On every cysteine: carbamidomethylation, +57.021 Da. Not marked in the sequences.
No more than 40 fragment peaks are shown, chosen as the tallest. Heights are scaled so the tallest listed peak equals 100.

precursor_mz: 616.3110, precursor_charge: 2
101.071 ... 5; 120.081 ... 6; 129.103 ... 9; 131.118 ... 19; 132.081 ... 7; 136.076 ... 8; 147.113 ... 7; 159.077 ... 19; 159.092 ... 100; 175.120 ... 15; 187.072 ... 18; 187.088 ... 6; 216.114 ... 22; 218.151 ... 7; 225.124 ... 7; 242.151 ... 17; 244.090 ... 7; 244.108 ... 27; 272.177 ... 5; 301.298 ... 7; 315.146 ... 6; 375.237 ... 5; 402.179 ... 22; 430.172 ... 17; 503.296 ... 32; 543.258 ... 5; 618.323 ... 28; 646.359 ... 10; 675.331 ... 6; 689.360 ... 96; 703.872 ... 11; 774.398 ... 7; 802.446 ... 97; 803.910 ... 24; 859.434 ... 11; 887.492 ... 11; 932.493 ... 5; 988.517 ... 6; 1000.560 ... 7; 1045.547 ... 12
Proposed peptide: DAGWLADQTVR
Match confidence: high
Chemical formula: C53H82N16O18 | Theoretical neutral mass: 1230.5993 Da | Precursor error: +6.6 ppm | Matched intensity: 72% | Cleavages seen: 8 of 10 | Neutral mass: 1230.607 Da | Order not shown by the fragments: D1-A2, T9-V10
Explained peaks: {"y1": 175.120, "y3": 375.237, "y4": 503.296, "y5": 618.323, "y6": 689.360, "y7": 802.446, "y8": 988.517, "y9": 1045.547, "b2": 187.072, "b4": 430.172, "b5": 543.258, "a2": 159.077, "a4": 402.179, "int(GW-CO)": 216.114, "int(GW)": 244.108, "int(AGW)": 315.146, "Imm-Q": 101.071, "Imm-W": 159.092}

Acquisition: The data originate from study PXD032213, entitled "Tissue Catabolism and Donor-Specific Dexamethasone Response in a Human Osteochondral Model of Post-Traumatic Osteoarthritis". The sample derives from Homo sapiens. Sample conditions: material: articular cartilage; clinical group: normal (Collins grade 0-1); treatment: no treatment; time: 21 days culture; medium: low-glucose phenol red-free DMEM. Enzyme used for proteolysis: trypsin. Run on Q Exactive HF-X, fragmented with HCD.